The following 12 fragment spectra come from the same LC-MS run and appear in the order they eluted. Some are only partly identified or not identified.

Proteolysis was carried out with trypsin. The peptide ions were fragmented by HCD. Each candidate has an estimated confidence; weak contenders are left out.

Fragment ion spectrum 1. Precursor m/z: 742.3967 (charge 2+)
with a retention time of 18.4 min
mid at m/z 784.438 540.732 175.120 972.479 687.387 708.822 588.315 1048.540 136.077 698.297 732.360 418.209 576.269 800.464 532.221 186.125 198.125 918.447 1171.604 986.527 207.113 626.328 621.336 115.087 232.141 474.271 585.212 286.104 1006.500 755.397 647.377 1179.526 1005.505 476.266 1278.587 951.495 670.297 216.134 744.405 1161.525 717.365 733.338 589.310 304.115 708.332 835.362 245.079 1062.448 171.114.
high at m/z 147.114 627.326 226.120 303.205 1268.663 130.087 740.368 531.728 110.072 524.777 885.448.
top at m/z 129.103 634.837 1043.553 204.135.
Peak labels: 175.120 -> y(1), 198.125 -> b(2)-H2O, 216.134 -> b(2), 232.141 -> y(2), 418.209 -> y(4), 588.315 -> y(6), 626.328 -> y(13)-NH3²⁺, 634.837 -> y(13)²⁺, 687.387 -> y(7), 800.464 -> y(8), 986.527 -> y(10), 1043.553 -> y(11), 1171.604 -> y(12), 1268.663 -> y(13)
ID: SKPQGGEIVAVGEGR
Confidence: secure
Other contenders: none
Measured neutral mass: 1482.779 Da

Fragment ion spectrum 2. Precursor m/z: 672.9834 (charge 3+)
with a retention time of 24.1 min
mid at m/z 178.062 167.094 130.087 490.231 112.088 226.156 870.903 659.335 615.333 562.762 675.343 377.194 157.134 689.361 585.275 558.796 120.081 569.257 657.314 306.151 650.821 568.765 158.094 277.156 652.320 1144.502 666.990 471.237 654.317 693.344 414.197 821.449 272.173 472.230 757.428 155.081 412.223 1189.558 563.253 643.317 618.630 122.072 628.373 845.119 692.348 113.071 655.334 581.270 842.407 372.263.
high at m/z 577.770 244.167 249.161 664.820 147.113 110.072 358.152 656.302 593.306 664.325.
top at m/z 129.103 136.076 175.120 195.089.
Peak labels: 112.088 -> imm R-NH3, 136.076 -> imm Y, 158.094 -> y(1)-NH3, 175.120 -> y(1), 249.161 -> a(2), 277.156 -> b(2), 558.796 -> y(11)²⁺, 593.306 -> y(5), 618.630 -> y(17)³⁺, 870.903 -> y(16)²⁺
ID: YIDDLKDPGPSGKPYSAR + a calcium ion in place of two protons (+37.947 Da) (site open)
Confidence: uncertain
Other contenders: none
Measured neutral mass: 2015.928 Da

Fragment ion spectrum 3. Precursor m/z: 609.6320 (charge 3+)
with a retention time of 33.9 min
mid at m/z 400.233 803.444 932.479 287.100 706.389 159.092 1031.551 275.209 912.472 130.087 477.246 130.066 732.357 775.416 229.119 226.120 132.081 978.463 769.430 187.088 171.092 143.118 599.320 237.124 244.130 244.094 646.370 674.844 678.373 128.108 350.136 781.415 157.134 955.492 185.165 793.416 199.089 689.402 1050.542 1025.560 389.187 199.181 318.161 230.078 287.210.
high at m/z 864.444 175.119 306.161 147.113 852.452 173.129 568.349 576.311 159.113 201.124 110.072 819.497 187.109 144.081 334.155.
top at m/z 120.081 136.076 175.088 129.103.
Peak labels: 110.072 -> imm H, 120.081 -> imm F, 136.076 -> imm Y, 173.129 -> a(2), 175.119 -> y(1), 201.124 -> b(2), 400.233 -> y(3), 646.370 -> y(5), 674.844 -> y(11)²⁺, 732.357 -> y(12)²⁺, 775.416 -> y(6), 912.472 -> y(7), 1025.560 -> y(8)
ID: VTYN[Deamidated]GHELHEFVPQR
Confidence: probable
Other contenders: none
Measured neutral mass: 1825.874 Da

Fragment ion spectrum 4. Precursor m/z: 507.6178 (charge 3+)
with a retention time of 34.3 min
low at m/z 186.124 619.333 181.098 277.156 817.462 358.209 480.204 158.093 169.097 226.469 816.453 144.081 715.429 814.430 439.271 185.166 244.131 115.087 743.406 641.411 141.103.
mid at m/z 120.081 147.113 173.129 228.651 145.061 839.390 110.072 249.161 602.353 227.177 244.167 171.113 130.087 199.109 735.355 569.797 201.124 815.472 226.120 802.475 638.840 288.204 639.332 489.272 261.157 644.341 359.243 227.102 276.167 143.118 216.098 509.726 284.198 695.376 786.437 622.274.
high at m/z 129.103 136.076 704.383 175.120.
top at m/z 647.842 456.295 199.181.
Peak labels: 141.103 -> internal PA-CO, 143.118 -> internal IG-CO, 145.061 -> internal SG, 158.093 -> y(1)-NH3, 169.097 -> internal PA, 171.113 -> internal IG, 175.120 -> y(1), 186.124 -> internal GK, 199.181 -> a(2), 226.120 -> internal GVS-H2O, 227.177 -> b(2), 228.651 -> y(4)²⁺, 244.131 -> internal GVS, 284.198 -> b(3), 288.204 -> y(2), 359.243 -> y(3), 439.271 -> y(4)-NH3, 456.295 -> y(4), 569.797 -> y(11)²⁺, 619.333 -> y(12)²⁺, 638.840 -> y(13)-H2O²⁺, 639.332 -> y(13)-NH3²⁺, 641.411 -> y(6), 647.842 -> y(13)²⁺, 695.376 -> y(14)-H2O²⁺, 704.383 -> y(14)²⁺, 815.472 -> y(8)
ID: IIGVSVDSSGKPALR, carrying a sodium ion in place of a proton (+21.982 Da) at an undetermined site
Confidence: probable
Other contenders: none
Measured neutral mass: 1519.832 Da

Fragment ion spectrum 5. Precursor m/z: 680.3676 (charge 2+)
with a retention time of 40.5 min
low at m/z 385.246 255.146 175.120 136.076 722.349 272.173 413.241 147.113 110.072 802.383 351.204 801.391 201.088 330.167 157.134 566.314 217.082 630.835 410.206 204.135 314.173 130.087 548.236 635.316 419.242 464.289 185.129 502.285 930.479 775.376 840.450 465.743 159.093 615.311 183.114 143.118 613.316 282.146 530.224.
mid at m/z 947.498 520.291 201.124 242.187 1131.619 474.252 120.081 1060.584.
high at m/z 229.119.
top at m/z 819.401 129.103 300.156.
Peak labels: 120.081 -> imm F, 157.134 -> internal AL-CO, 175.120 -> y(1), 185.129 -> internal AL, 201.088 -> internal EA, 201.124 -> a(2), 217.082 -> internal DT, 229.119 -> b(2), 242.187 -> internal LK, 255.146 -> y(2)-NH3, 272.173 -> y(2), 282.146 -> b(3)-H2O, 300.156 -> b(3), 314.173 -> internal EAL, 385.246 -> a(4), 410.206 -> y(7)²⁺, 413.241 -> b(4), 419.242 -> y(3), 465.743 -> y(8)-NH3²⁺, 474.252 -> y(8)²⁺, 520.291 -> y(4), 548.236 -> internal PSDTF, 566.314 -> y(10)²⁺, 630.835 -> y(11)²⁺, 635.316 -> y(5), 722.349 -> y(6), 801.391 -> y(7)-H2O, 802.383 -> y(7)-NH3, 819.401 -> y(7), 840.450 -> b(8), 930.479 -> y(8)-NH3, 947.498 -> y(8), 1060.584 -> y(9), 1131.619 -> y(10)
ID: VEALKPSDTFPR
Confidence: secure
Other contenders: none
Measured neutral mass: 1358.721 Da

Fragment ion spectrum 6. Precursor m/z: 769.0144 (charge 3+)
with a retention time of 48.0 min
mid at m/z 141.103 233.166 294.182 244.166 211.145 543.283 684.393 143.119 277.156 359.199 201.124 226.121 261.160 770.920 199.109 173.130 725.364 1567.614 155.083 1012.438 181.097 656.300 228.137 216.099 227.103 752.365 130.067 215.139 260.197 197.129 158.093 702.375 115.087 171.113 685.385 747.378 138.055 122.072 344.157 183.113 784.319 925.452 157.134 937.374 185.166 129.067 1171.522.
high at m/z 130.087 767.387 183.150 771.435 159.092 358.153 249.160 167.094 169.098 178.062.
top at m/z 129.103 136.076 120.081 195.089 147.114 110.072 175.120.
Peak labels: none
ID: no reliable match
Measured neutral mass: 2304.021 Da

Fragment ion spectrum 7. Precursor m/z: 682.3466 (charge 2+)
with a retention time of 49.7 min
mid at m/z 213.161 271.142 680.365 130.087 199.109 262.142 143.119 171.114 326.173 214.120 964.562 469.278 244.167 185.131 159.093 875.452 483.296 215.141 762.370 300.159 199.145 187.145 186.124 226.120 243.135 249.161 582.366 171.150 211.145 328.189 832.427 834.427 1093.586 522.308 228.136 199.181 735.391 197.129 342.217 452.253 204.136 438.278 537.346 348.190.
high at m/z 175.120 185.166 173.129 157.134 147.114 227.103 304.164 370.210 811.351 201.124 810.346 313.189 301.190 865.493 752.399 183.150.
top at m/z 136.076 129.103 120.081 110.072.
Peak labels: 129.103 -> y(1)-H2O, 130.087 -> y(1)-NH3, 147.114 -> y(1), 186.124 -> y(2)-H2O, 204.136 -> y(2), 348.190 -> y(4), 762.370 -> y(8), 875.452 -> y(9)
ID: VSMAVLGEIDGSGK as its M+1 isotope
Confidence: uncertain
Other contenders: none
Measured neutral mass: 1362.679 Da (M+1 peak)

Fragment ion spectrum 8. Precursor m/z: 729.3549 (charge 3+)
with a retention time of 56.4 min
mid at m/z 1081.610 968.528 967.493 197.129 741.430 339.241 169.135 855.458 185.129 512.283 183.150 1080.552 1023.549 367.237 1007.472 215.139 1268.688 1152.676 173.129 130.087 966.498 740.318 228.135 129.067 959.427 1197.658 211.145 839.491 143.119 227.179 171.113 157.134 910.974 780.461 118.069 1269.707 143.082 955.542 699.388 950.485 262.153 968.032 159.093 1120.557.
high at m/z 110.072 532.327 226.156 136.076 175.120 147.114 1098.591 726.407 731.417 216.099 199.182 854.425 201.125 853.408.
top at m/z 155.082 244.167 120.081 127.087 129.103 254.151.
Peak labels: 110.072 -> imm H, 120.081 -> imm F, 129.067 -> b(2), 159.093 -> imm W, 175.120 -> y(1), 216.099 -> b(3), 228.135 -> internal AVG, 532.327 -> y(4), 726.407 -> y(6), 839.491 -> y(7), 1098.591 -> y(9), 1197.658 -> y(10), 1268.688 -> y(11)
ID: AGSMDNGDGIAVGW[Oxidation]LGHPIFR
Confidence: uncertain
Other contenders: none
Measured neutral mass: 2185.043 Da

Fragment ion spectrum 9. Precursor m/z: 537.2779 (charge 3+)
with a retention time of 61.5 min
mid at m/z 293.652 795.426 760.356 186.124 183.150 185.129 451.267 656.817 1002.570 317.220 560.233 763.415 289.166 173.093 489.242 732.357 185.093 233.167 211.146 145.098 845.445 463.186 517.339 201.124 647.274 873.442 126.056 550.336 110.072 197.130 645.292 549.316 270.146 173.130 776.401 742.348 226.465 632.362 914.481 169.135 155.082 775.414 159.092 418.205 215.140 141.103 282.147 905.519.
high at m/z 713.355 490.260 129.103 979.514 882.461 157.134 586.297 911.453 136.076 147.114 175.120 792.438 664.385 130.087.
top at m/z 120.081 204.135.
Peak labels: 120.081 -> imm F, 157.134 -> a(2), 175.120 -> y(1), 185.129 -> b(2), 289.166 -> y(2), 293.652 -> y(5)²⁺, 418.205 -> y(3), 489.242 -> y(4), 586.297 -> y(5), 656.817 -> y(11)²⁺, 713.355 -> y(12)²⁺, 911.453 -> b(8)
ID: AILSEFVEIPAENR with a sodium ion in place of a proton (+21.982 Da) (unlocalised)
Confidence: probable
Other contenders: none
Measured neutral mass: 1608.812 Da

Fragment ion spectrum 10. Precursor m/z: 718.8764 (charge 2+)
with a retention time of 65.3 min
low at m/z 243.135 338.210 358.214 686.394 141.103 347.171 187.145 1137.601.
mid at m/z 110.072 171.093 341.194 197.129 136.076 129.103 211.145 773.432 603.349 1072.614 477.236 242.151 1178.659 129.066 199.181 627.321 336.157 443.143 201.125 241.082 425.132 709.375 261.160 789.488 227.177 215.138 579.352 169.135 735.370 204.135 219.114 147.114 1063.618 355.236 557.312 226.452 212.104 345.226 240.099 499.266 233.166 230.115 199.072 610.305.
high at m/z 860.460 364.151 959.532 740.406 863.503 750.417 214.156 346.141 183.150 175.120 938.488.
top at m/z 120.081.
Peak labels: 120.081 -> imm F, 175.120 -> y(1), 230.115 -> a(2), 240.099 -> b(2)-H2O, 241.082 -> b(2)-NH3, 443.143 -> b(4)-NH3, 603.349 -> y(5), 709.375 -> precursor-H2O²⁺, 750.417 -> y(6), 863.503 -> y(7), 1063.618 -> y(9)
ID: QEDSIIFSLVER as its M+1 isotope
Confidence: secure
Other contenders: none
Measured neutral mass: 1435.738 Da (M+1 peak)

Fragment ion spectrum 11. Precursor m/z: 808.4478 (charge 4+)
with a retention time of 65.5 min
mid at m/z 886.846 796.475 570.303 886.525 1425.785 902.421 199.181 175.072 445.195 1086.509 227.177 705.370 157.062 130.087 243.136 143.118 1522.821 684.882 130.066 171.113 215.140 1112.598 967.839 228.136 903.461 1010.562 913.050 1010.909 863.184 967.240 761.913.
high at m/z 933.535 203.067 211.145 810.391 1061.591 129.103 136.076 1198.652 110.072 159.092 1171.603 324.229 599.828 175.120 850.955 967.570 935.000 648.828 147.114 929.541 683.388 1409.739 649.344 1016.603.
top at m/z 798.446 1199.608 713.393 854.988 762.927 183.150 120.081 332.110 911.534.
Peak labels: 110.072 -> imm H, 143.118 -> internal AV-CO, 171.113 -> internal AV, 175.072 -> a(2), 175.120 -> y(1), 183.150 -> internal IP-CO, 199.181 -> internal IL-CO, 203.067 -> b(2), 211.145 -> internal IP, 215.140 -> internal EL-CO, 227.177 -> internal IL, 228.136 -> internal AVG, 243.136 -> internal EL, 324.229 -> internal IPI, 332.110 -> b(3), 445.195 -> b(4), 570.303 -> y(5), 599.828 -> y(10)²⁺, 648.828 -> b(12)²⁺, 683.388 -> y(6), 684.882 -> y(12)²⁺, 705.370 -> b(13)²⁺, 713.393 -> y(13)²⁺, 761.913 -> b(14)²⁺, 762.927 -> y(14)²⁺, 796.475 -> y(7), 798.446 -> y(15)²⁺, 854.988 -> y(16)²⁺, 886.525 -> y(25)³⁺, 902.421 -> b(8), 911.534 -> y(17)²⁺, 929.541 -> y(26)³⁺, 933.535 -> y(8), 967.240 -> y(27)³⁺, 967.570 -> y(27)³⁺ M+1, 1016.603 -> y(19)²⁺, 1061.591 -> y(9), 1086.509 -> b(10), 1171.603 -> a(11), 1198.652 -> y(10), 1199.608 -> b(11), 1409.739 -> b(13), 1425.785 -> y(13), 1522.821 -> b(14)
ID: SDELEATRPSIPILLAVGAVHQHLIQN[Ammonia-loss]GLR
Confidence: uncertain
Other contenders: SDELEATRPSIPILLAVGAVHQHLIQ[Ammonia-loss]NGLR (outside chance)
Measured neutral mass: 3229.762 Da

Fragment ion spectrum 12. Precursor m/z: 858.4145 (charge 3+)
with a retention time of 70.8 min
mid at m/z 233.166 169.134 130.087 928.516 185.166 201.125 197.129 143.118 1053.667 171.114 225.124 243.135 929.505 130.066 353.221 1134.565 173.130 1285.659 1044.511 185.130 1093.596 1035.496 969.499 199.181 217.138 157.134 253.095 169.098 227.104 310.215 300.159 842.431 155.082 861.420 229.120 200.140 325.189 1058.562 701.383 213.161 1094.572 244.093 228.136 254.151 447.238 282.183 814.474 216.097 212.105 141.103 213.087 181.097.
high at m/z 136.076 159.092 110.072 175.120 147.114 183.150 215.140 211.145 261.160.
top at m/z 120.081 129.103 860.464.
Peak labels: 120.081 -> imm F, 169.098 -> b(2)-H2O, 175.120 -> y(1), 701.383 -> y(7), 814.474 -> y(8), 861.420 -> y(16)²⁺, 929.505 -> y(9), 1285.659 -> y(12)
ID: VSSSSGISFEDGIENIDIGGPAMIR + a sodium ion in place of a proton (+21.982 Da) (site open)
Confidence: uncertain
Other contenders: none
Measured neutral mass: 2572.222 Da